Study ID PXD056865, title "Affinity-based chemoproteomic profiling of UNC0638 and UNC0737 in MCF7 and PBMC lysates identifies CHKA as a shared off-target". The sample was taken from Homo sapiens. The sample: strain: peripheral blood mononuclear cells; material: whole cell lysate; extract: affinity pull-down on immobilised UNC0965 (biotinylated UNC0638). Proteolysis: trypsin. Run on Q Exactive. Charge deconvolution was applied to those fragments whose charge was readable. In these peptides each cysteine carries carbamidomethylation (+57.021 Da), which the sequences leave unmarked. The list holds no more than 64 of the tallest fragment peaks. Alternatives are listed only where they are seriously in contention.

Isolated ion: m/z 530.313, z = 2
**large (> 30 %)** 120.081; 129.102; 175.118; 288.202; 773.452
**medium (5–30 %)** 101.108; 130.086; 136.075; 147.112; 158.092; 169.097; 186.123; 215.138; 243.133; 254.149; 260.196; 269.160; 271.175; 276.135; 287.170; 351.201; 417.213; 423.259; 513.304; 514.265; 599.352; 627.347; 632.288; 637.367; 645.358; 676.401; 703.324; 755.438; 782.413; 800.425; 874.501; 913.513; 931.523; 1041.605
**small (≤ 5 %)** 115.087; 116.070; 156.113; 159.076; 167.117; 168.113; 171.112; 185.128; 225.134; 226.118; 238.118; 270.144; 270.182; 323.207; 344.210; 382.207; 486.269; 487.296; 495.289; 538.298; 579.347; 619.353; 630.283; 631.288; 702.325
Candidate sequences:
#1 KGTPPGVYIK, probability 0.99
Elemental formula: C50H82N12O13
Species: Homo sapiens
Neutral mass: 1058.611 Da
Order taken from the database: none
Fragment matches:
| m/z | ion |
|---|---|
| 101.11 | a(1) |
| 129.10 | y(1)-H2O |
| 130.09 | y(1)-NH3 |
| 136.08 | immonium Y |
| 147.11 | y(1) |
| 159.08 | GT internal |
| 168.11 | b(2)-H2O |
| 169.10 | b(2)-NH3 |
| 186.12 | b(2) |
| 254.15 | PGV internal |
| 260.20 | y(2) |
| 269.16 | b(3)-H2O |
| 270.14 | b(3)-NH3 |
| 287.17 | b(3) |
| 351.20 | PPGV internal |
| 417.21 | PGVY internal |
| 423.26 | y(3) |
| 514.27 | PPGVY internal |
| 538.30 | b(6) |
| 579.35 | y(5) |
| 619.35 | b(7)-H2O |
| 627.35 | PPGVYI internal |
| 637.37 | b(7) |
| 676.40 | y(6) |
| 773.45 | y(7) |
| 782.41 | b(8)-H2O |
| 800.43 | b(8) |
| 874.50 | y(8) |
| 913.51 | b(9) |
| 931.52 | y(9) |